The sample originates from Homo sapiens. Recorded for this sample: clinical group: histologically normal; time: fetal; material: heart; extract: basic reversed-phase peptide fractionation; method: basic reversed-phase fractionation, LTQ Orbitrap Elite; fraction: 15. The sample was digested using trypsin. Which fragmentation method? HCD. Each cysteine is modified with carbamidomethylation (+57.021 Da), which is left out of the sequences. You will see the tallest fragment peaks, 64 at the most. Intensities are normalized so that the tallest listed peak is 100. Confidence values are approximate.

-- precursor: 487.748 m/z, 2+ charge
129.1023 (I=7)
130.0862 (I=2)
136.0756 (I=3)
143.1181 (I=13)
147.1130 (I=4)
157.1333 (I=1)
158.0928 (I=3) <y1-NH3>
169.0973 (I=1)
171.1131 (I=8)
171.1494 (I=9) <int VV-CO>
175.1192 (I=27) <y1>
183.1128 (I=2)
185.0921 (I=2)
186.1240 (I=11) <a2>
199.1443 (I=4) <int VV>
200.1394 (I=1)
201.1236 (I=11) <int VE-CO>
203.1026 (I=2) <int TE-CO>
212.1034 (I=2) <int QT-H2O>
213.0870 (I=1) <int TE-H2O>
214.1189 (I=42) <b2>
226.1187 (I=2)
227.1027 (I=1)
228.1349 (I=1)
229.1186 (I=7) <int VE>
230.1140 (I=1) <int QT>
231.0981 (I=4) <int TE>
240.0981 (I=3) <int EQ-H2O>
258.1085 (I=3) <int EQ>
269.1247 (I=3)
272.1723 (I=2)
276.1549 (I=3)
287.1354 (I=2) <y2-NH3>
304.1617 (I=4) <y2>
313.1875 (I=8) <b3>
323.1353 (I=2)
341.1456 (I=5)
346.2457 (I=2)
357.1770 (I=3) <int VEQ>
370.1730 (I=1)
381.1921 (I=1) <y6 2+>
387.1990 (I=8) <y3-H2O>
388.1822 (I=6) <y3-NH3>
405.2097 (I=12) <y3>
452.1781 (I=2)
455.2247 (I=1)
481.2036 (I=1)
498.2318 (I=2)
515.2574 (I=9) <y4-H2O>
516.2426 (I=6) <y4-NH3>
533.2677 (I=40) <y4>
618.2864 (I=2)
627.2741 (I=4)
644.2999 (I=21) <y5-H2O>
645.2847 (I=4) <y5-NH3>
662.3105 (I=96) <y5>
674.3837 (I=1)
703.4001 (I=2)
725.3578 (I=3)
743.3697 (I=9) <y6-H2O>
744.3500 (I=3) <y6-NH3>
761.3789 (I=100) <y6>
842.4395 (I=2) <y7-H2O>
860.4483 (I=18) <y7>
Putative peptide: [Carbamyl]-AVVEQTER [99%]
Calculated monoisotopic mass: 973.4829 Da
Intensity explained: 85%
Cleavages seen: 7 of 7